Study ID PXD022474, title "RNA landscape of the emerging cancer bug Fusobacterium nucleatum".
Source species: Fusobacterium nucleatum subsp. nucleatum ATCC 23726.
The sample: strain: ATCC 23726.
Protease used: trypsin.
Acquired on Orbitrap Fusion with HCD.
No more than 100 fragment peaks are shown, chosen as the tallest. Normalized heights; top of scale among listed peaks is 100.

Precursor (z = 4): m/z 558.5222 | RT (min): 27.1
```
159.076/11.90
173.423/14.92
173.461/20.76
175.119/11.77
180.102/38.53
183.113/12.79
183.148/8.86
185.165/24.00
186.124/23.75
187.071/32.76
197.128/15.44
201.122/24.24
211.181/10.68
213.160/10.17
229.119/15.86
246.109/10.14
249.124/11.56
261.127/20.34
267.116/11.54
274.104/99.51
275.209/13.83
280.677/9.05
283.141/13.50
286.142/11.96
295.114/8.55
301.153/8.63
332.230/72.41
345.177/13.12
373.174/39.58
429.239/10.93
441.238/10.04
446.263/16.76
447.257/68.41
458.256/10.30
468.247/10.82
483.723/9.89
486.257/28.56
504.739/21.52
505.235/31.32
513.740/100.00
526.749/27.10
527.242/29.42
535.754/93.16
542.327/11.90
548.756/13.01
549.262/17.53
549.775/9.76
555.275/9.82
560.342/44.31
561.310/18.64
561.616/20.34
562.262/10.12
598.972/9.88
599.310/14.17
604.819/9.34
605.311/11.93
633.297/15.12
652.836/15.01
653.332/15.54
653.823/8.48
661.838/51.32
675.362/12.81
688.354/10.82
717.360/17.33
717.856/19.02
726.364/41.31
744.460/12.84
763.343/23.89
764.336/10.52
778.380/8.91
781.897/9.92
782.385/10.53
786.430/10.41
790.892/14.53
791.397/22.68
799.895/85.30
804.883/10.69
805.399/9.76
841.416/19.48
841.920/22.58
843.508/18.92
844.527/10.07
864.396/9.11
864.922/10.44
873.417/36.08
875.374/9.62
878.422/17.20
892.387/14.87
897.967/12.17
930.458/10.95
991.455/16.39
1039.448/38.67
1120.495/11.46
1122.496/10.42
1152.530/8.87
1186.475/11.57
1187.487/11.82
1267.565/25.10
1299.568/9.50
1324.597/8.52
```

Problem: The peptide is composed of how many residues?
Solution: The peptide is 19 residues long.

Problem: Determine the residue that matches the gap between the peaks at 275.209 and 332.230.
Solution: A difference of 57.021 is observed; it matches glycine (G), residue mass 57.021.

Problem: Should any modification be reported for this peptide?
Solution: Yes - oxidation on M6.

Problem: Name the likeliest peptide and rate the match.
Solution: SGEVLM[+15.9949]FENTRFEDLDGKK
Reliability: firm, 99%
Competing matches: none found

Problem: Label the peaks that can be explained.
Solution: {"275.21": "y2+", "332.23": "y3+", "447.26": "y4+", "560.34": "y5+", "280.68": "y5++", "675.36": "y6+", "604.82": "y10++", "661.84": "y11++", "726.36": "y12++", "799.90": "y13++", "873.42": "y14++", "653.33": "y16+++", "274.10": "b3+", "373.17": "b4+", "486.26": "b5+", "633.30": "b6+", "542.33": "y5-H2O+", "652.84": "y11-H2O++", "717.36": "y12-H2O++", "717.86": "y12-NH3++", "790.89": "y13-H2O++", "841.42": "y14-CH4SO++", "468.25": "b5-H2O+", "246.11": "a3+", "345.18": "a4+", "286.14": "int(GEV)", "301.15": "int(DGK)", "505.24": "int(FEDL)", "791.40": "y13-H2O++ 13C", "841.92": "y14-CH4SO++ 13C"}